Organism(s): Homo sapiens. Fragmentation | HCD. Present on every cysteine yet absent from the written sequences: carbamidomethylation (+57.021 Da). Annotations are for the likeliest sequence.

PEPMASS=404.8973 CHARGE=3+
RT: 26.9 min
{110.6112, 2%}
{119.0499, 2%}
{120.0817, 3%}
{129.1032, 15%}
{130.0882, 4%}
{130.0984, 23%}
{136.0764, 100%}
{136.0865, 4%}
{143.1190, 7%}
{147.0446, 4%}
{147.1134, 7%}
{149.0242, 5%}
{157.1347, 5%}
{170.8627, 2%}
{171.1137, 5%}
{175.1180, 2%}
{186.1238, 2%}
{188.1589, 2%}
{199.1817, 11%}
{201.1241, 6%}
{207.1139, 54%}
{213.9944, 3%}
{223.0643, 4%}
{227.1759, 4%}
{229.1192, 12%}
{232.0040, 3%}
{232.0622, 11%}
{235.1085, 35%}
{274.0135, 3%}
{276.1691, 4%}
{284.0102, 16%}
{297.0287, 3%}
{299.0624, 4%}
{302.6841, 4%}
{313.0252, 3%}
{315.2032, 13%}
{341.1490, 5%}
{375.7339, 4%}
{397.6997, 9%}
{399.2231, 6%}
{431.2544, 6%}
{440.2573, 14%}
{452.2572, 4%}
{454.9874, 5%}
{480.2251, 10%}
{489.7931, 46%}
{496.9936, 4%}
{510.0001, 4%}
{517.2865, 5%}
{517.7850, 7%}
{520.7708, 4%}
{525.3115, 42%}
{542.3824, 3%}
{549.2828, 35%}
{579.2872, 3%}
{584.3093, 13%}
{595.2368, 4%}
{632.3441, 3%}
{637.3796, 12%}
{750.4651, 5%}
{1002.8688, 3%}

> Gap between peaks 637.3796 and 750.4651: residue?
The spacing of 113.0855 matches leucine or isoleucine (L/I), whose residue mass is 113.0841.

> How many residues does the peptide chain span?
11 residues long.

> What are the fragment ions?
immonium Y at 136.0764; a2 at 207.1139; y9++ at 489.7931; y10++ at 525.3115; b2 at 235.1085; y1-H2O at 129.1032; y8++ at 440.2573; y3 at 315.2032; int VE at 229.1192; y6 at 637.3796; y1 at 147.1134; int AV-CO at 143.1190; y2-NH3 at 201.1241; y8-H2O++ at 431.2544; p-NH3+++ at 399.2231; y7 at 750.4651; int AV at 171.1137; y7++ at 375.7339; y1-NH3 at 130.0882; int GK at 186.1238

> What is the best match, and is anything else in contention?
* YAVELGKHPAK: near certain